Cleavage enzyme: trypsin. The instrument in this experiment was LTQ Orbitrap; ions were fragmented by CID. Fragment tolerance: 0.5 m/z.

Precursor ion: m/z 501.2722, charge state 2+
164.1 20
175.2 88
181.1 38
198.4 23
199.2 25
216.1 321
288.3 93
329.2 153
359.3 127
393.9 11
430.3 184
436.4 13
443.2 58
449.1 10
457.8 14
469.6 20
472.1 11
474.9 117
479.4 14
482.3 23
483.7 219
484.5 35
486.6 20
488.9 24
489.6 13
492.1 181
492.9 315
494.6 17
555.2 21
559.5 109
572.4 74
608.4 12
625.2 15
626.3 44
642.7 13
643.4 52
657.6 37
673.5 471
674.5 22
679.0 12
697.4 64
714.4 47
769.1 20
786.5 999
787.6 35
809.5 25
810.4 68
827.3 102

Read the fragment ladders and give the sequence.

The uncharged mass of the precursor at m/z 501.2722 (2+) is 1000.530 Da.

y-ion series, C-terminus onward, starting at 19.018 (water plus a proton):
y1 175.2: +156.2 = R
y2 288.3: +113.1 = L/I
y3 359.3: +71.0 = A
y4 430.3: +71.0 = A
y5 559.5: +129.2 = E
y6 673.5: +114.0 = N
y7 786.5: +113.0 = L/I
The whole peptide (MH+) lies 215.0 above the last y ion, matching possibly K/Q + S, or N + T

b series from the N-terminal end, starting value H+ (1.007):
b2 216.1: +215.1 = possibly K/Q + S, or N + T
b3 329.2: +113.1 = L/I
b4 443.2: +114.0 = N
b5 572.4: +129.2 = E
b6 643.4: +71.0 = A
b7 714.4: +71.0 = A
The whole peptide (MH+ - H2O) lies 269.1 above the last b ion, matching possibly L/I + R

Putting the steps together: [215.1 Da]LNEAALR. This is not a full sequence. Leu and Ile weigh the same, so both are written L.

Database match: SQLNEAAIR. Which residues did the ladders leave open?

The gap of 215.1 is SQ, calculated 215.091.
The whole peptide comes to 1000.530 Da, against 1000.530 measured.

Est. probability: 99%
Fragment matches: 175.2 (y1) | 288.3 (y2) | 359.3 (y3) | 430.3 (y4) | 559.5 (y5) | 673.5 (y6) | 786.5 (y7) | 216.1 (b2) | 329.2 (b3) | 443.2 (b4) | 572.4 (b5) | 643.4 (b6) | 714.4 (b7) | 199.2 (b2-NH3) | 626.3 (b6-NH3) | 697.4 (b7-NH3) | 809.5 (b8-H2O) | 810.4 (b8-NH3) | 492.1 (precursor-H2O++) | 674.5 (y6 isotope) | 787.6 (y7 isotope)